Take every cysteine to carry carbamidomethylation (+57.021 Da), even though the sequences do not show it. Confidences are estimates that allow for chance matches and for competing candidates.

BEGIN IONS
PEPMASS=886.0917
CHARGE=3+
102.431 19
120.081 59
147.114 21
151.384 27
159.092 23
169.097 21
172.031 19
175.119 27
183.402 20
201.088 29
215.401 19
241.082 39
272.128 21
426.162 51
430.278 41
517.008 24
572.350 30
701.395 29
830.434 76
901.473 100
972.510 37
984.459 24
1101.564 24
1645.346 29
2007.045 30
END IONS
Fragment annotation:
mz,ion
901.473,y9
830.434,y8
430.278,y4
241.082,b2-18
972.510,y10
572.350,y6
701.395,y7
201.088,int(AE)
175.119,y1
1101.564,y11
Possible peptides: {"EEELAAEEAAALAEQEAAEEAAALAR": 0.90}
Precursor error: +0.8 ppm
Explained intensity: 52%
Taxon: Trypanosoma brucei
Neutral mass: 2655.253 Da

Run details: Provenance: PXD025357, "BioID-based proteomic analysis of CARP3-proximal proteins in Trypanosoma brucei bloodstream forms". The sample comes from Trypanosoma brucei. The sample: material: cells; time: bloodstream form. Digested with trypsin. What were the spectra measured on? Q Exactive. Where isotope peaks gave a fragment's charge, it was converted to its singly charged m/z.